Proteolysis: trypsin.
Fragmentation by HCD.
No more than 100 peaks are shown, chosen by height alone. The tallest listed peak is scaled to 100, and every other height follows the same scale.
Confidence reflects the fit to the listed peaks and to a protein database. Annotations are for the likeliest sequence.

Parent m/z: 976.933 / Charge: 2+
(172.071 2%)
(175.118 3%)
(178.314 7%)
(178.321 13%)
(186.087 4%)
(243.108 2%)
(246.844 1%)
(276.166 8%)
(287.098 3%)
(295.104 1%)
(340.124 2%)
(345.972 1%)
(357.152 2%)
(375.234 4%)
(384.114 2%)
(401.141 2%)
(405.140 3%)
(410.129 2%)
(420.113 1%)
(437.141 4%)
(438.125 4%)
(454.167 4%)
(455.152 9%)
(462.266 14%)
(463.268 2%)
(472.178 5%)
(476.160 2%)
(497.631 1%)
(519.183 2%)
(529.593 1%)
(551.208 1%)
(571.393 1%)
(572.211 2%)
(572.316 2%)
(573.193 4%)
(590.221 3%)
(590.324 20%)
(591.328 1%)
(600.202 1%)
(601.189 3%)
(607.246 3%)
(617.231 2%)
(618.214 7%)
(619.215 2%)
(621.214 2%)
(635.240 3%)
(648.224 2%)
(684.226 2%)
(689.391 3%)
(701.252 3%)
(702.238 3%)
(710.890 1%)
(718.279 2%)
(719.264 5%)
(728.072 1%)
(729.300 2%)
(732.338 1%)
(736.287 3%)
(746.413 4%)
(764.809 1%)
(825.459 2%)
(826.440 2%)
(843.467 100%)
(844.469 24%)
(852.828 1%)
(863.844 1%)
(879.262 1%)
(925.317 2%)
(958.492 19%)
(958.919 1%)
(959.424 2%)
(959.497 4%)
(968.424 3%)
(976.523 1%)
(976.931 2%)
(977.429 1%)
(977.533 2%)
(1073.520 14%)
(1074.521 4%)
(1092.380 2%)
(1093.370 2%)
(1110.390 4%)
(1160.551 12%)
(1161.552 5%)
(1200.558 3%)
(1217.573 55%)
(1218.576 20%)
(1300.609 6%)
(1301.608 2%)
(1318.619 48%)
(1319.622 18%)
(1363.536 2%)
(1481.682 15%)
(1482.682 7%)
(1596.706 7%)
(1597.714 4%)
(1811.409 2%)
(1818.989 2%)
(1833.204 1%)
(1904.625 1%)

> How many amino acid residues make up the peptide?
19 residues long.

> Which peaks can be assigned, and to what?
- int NG, 172.071
- y1, 175.118
- b2, 186.087
- b3, 243.108
- y2, 276.166
- int GND, 287.098
- b4-NH3, 340.124
- b4, 357.152
- y3, 375.234
- int NGND, 401.141
- b5-H2O, 454.167
- b5-NH3, 455.152
- y4, 462.266
- y4 isotope, 463.268
- b5, 472.178
- y5-H2O, 572.316
- y5, 590.324
- y5 isotope, 591.328
- a6, 607.246
- b6-H2O, 617.231
- b6-NH3, 618.214
- b6-NH3 isotope, 619.215
- b6, 635.240
- y6, 689.391
- b7-H2O, 718.279
- b7-NH3, 719.264
- y14-H2O++, 732.338
- b7, 736.287
- y7, 746.413
- y8-H2O, 825.459
- y8-NH3, 826.440
- y8, 843.467
- y8 isotope, 844.469
- y9, 958.492
- y9 isotope, 959.497
- prec-NH3++, 968.424
- prec++, 976.931
- prec++ isotope, 977.429
- y10, 1073.520
- y10 isotope, 1074.521
- b11-H2O, 1092.380
- b11-NH3, 1093.370
- b11, 1110.390
- y11, 1160.551
- y11 isotope, 1161.552
- y12, 1217.573
- y12 isotope, 1218.576
- y13-H2O, 1300.609
- y13-H2O isotope, 1301.608
- y13, 1318.619
- y13 isotope, 1319.622
- b14, 1363.536
- y14, 1481.682
- y14 isotope, 1482.682
- y15, 1596.706
- y15 isotope, 1597.714

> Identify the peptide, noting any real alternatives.
ANGNDYTGSDDPGVQSVTR [high, 99%]